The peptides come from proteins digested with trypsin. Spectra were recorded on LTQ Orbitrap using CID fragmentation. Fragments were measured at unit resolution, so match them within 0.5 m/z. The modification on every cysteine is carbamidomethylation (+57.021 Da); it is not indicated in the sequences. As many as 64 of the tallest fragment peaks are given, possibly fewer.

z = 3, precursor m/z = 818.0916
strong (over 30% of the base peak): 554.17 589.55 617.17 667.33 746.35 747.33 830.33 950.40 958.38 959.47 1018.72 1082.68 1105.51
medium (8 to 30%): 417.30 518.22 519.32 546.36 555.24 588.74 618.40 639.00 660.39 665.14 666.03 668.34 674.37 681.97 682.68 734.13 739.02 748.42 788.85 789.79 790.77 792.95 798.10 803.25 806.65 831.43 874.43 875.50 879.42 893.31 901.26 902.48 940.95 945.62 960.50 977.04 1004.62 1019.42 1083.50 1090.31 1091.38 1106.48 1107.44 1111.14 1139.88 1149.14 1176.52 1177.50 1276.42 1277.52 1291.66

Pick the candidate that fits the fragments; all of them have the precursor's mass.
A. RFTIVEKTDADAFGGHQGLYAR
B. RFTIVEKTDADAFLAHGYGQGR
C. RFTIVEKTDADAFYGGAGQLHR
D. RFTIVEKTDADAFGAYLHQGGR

It is D, RFTIVEKTDADAFGAYLHQGGR. Tally of matched b and y ions: 18 for A, 20 for B, 18 for C and 27 for D.

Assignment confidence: 99%
Marked peaks:
958.38	y9
1018.72	b18 2+
617.17	b5
554.17	y5
830.33	y7
1105.51	y10
667.33	y6
746.35	b6
1082.68	b19 2+
959.47	y9 13C
950.40	b17 2+
639.00	b11 2+
518.22	b4
588.74	y11 2+
1106.48	y10 13C
831.43	y7 13C
674.37	b12 2+
901.26	y8
874.43	b7
1176.52	y11
681.97	y13 2+
893.31	b16 2+
555.24	y5 13C
1291.66	y12
789.79	y15 2+
668.34	y6 13C
1177.50	y11 13C
940.95	b17-H2O 2+
1111.14	b20 2+
875.50	b7 13C